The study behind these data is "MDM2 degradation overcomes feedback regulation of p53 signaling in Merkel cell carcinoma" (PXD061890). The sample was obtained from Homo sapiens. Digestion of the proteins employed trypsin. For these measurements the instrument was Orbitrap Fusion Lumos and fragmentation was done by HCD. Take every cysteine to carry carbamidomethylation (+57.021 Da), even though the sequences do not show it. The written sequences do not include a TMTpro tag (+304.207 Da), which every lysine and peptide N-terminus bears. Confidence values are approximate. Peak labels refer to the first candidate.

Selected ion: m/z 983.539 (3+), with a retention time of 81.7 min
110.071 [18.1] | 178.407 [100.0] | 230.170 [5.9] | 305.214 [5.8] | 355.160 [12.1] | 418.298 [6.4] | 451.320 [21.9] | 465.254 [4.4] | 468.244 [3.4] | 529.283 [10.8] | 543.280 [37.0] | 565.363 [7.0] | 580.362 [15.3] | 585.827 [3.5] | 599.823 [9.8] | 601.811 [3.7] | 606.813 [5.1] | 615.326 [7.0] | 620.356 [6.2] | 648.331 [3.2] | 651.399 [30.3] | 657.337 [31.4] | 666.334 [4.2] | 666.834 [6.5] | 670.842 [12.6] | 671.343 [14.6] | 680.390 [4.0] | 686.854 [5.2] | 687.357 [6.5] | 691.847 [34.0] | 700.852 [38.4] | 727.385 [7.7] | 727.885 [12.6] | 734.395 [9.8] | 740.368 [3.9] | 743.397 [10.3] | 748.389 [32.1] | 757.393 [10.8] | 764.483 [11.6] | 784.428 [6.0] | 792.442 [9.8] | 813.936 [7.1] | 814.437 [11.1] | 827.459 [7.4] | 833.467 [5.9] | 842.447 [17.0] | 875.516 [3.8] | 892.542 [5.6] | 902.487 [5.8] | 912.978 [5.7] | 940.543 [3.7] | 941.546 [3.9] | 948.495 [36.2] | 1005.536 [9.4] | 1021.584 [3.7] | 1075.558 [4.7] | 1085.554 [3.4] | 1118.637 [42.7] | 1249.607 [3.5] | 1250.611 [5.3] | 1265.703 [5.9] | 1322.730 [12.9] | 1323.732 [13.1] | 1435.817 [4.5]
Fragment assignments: 1118.637 y7, 700.852 b10^2, 543.280 b7^2, 948.495 b6, 691.847 b10-H2O^2, 748.389 b11-H2O^2, 657.337 b9^2, 651.399 y3, 451.320 y1, 110.071 immonium H, 842.447 b13^2, 580.362 y2, 1323.732 y9 iso1, 1322.730 y9, 355.160 PEQ internal, 764.483 y4, 814.437 b12^2 iso1, 757.393 b11^2, 599.823 b8^2, 734.395 b4, 813.936 b12^2, 418.298 b1, 620.356 b3, 1265.703 y8, 833.467 b5, 305.214 tag ion, 892.542 y5, 1435.817 y10, 875.516 y5-NH3, 1021.584 y6, 1085.554 b7, 468.244 PEQI internal, 648.331 b9-H2O^2
Best match: ISDNVDHIDSLIGFPEQIAEK (prob. 0.99)
Matched intensity: 63%
Bond coverage: 19 of 20
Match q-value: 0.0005
Source protein: Leucine-rich repeat-containing protein 42 (LRRC42, Q9Y546)
Protein's organism: Homo sapiens
Neutral mass: 2947.595 Da
Specificity: one end was not made by the enzyme
Order taken from the database: S2-D3